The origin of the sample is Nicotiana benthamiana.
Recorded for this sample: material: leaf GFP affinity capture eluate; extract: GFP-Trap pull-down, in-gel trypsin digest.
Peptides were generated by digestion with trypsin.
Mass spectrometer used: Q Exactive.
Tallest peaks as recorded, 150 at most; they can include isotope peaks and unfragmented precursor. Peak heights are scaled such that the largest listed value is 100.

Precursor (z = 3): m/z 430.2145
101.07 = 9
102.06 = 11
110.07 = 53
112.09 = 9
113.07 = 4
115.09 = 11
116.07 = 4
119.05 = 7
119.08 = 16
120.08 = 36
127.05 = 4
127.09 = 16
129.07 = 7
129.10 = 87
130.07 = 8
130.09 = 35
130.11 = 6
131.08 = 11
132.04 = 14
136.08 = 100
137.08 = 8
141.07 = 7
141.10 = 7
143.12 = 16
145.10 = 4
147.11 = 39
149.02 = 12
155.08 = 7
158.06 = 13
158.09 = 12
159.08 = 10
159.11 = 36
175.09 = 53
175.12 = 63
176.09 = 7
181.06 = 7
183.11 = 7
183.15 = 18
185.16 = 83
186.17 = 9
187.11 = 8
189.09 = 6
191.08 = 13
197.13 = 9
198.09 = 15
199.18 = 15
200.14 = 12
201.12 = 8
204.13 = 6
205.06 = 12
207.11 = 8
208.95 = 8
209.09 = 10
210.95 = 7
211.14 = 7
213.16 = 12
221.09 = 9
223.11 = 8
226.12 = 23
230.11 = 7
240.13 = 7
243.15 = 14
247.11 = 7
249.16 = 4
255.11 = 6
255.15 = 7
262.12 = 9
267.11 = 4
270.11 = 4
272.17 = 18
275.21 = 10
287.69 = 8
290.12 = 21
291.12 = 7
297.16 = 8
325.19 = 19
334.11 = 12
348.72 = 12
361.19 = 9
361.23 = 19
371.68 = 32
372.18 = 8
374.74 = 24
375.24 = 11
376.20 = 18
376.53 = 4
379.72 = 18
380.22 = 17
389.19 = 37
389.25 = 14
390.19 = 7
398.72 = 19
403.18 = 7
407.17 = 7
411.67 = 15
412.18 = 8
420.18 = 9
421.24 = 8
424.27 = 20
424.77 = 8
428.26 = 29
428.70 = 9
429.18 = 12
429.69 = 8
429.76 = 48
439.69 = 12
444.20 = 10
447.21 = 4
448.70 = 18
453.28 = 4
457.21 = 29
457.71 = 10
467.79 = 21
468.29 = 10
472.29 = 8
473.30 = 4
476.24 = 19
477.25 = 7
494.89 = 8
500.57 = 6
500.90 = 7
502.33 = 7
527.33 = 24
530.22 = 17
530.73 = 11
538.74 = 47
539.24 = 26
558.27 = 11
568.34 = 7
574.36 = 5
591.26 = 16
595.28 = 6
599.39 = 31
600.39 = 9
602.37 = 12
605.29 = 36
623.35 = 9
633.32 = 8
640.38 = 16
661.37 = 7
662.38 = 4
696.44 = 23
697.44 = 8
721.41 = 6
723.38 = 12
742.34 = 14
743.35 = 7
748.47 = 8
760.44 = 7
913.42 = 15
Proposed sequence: VIYGNHEDSVR
Match probability: 0.99
Other contenders: n/a
Mods: none
Molecular formula: C55H85N17O19
Mass error: +0.7 ppm
Matched intensity: 30%
Order taken from the database: G4-N5, S9-V10
Assigned peaks:
102.06 imm. E
110.07 imm. H
112.09 imm. R-NH3
136.08 imm. Y
137.08 imm. Y isotope
158.09 y1-NH3
175.12 y1
185.16 a2
186.17 a2 isotope
213.16 b2
230.11 y4-NH3++
361.23 y3
371.68 y6++
372.18 y6++ isotope
420.18 y7-NH3++
448.70 y8-NH3++
457.21 y8++
457.71 y8++ isotope
476.24 y4
530.22 y9-NH3++
530.73 y9-NH3++ isotope
538.74 y9++
539.24 y9++ isotope
595.28 y10++
605.29 y5
742.34 y6
913.42 y8